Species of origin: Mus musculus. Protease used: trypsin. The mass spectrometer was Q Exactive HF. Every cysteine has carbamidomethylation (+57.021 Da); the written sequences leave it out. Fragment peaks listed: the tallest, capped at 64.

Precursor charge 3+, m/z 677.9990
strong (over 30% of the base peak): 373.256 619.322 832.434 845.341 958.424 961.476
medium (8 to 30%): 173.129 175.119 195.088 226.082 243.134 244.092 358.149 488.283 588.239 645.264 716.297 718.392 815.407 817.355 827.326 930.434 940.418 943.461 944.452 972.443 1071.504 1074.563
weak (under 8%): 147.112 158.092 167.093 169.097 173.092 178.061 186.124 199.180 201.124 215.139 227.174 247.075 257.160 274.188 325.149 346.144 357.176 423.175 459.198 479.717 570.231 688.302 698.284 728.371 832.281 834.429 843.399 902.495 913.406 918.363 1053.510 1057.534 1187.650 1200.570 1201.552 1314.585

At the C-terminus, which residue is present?
R (arginine).

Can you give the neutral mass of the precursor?
2030.975 Da, i.e. (m/z − 1.00728) × 3.

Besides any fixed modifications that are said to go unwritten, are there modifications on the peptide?
No modification to report.

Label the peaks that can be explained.
y1+ 175.12 | y2+ 274.19 | y3+ 373.26 | y4+ 488.28 | y5+ 619.32 | y6+ 718.39 | y7+ 832.43 | y8+ 961.48 | y9+ 1074.56 | y10+ 1187.65 | b2+ 195.09 | b3+ 358.15 | b4+ 459.20 | b5+ 588.24 | b6+ 645.26 | b7+ 716.30 | b8+ 845.34 | b8++ 423.18 | b9+ 958.42 | b9++ 479.72 | b10+ 1071.50 | b12+ 1314.59 | y1-NH3+ 158.09 | y2-NH3+ 257.16 | y7-NH3+ 815.41 | y8-H2O+ 943.46 | y8-NH3+ 944.45 | y9-NH3+ 1057.53 | b5-H2O+ 570.23 | b7-H2O+ 698.28 | b8-H2O+ 827.33 | b9-H2O+ 940.42 | b10-H2O+ 1053.51 | a2+ 167.09 | a7+ 688.30 | a9+ 930.43 | int. LI-CO 199.18 | int. EL-CO 215.14 | int. EN-H2O 226.08 | int. LI 227.17 | int. EL 243.13 | int. EN 244.09 | int. MD 247.08 | int. VMD 346.14 | int. IEN 357.18

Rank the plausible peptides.
GHYTEGAELIENVMDVVR - high

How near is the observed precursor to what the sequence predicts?
The m/z should be 677.9983 in theory, so the error is +1.0 ppm.

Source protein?
Tubulin beta-1 chain (Tubb1, A2AQ07), residues 104 to 121.